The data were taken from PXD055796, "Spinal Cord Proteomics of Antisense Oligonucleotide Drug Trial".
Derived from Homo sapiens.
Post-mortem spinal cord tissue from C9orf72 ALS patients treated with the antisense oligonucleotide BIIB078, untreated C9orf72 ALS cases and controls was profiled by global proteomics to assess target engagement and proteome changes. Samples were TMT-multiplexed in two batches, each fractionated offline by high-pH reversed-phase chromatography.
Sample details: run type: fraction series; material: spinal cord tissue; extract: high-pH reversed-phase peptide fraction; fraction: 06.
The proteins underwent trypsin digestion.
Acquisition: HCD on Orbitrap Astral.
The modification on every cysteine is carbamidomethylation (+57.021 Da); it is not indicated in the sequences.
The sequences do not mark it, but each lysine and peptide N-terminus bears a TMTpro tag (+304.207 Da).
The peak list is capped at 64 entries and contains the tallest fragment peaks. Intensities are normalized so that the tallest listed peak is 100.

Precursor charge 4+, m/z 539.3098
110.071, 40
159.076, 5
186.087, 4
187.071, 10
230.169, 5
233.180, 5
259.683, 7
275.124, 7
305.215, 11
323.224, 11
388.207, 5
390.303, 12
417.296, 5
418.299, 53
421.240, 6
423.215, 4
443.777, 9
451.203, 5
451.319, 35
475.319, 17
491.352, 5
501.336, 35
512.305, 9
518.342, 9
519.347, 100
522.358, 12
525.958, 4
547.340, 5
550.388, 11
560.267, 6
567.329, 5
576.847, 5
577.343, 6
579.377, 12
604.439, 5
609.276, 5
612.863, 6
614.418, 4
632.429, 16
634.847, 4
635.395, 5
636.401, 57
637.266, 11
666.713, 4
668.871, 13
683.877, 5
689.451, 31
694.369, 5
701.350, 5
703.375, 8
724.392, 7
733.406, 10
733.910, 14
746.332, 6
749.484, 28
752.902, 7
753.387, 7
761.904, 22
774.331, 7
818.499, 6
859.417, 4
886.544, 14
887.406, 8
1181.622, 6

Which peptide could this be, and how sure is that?
LTIGEGQQHHLGGAK [almost certain]

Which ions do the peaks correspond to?
451.32 [y1], 522.36 [y2], 579.38 [y3], 636.40 [y4], 749.48 [y5], 886.54 [y6], 443.78 [y6(2+)], 512.31 [y7(2+)], 668.87 [y10(2+)], 761.90 [y12(2+)], 418.30 [b1], 519.35 [b2], 632.43 [b3], 689.45 [b4], 818.50 [b5], 634.85 [b9(2+)], 703.38 [b10(2+)], 525.96 [b12(3+)], 724.39 [y11-H2O(2+)], 752.90 [y12-H2O(2+)], 753.39 [y12-NH3(2+)], 501.34 [b2-H2O], 614.42 [b3-H2O], 694.37 [b10-H2O(2+)], 390.30 [a1], 491.35 [a2], 604.44 [a3], 159.08 [internal GE-CO], 186.09 [internal GQ], 187.07 [internal GE], 275.12 [internal HH], 388.21 [internal HHL], 451.20 [internal GQQH], 110.07 [imm. H], 305.22 [intact tag]

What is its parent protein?
Fibrinogen gamma chain (FGG, P02679), residues 418 to 432.

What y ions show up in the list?
y1, y2, y3, y4, y5, y6, y7, y10 and y12.